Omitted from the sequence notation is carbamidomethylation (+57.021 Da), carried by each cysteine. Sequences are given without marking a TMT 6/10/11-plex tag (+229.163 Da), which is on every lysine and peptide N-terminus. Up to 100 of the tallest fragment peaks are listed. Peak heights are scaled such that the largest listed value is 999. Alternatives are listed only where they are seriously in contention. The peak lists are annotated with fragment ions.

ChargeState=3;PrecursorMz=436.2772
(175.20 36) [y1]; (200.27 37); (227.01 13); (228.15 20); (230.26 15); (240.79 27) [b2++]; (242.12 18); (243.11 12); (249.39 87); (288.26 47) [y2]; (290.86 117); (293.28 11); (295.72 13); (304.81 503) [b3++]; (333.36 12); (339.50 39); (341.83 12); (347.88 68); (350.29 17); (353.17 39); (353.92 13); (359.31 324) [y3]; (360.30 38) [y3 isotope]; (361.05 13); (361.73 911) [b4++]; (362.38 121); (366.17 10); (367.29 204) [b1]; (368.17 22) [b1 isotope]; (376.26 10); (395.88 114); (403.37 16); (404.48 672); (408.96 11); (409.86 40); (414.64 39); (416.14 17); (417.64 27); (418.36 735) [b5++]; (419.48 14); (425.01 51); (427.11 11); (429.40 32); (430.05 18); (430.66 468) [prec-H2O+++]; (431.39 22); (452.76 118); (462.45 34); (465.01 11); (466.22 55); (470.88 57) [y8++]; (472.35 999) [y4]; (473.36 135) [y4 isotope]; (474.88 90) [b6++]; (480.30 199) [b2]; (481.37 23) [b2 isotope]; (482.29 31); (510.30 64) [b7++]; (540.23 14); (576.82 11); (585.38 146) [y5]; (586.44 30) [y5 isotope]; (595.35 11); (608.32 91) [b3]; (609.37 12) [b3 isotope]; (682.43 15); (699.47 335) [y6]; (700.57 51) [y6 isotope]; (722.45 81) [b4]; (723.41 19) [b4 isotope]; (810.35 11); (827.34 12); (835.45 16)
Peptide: HLQNILALR (very strong, 99%)
Mods: only the fixed ones | Chemical formula: C56[13C]4H104N17[15N]O14 | Error: +1.1 ppm | Bond coverage: 8 of 8 | Precursor neutral mass: 1305.810 Da | Order taken from the database: none

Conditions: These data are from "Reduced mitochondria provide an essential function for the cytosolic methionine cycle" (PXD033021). Sample origin: Paratrimastix pyriformis. Recorded for this sample: material: cells; tmt channels: differential centrifugation subcellular fractions (LOPIT). The digestion used trypsin. Instrument used: Orbitrap Fusion. Fragmentation used: CID. The fragment scans are low resolution (about ±0.5 m/z).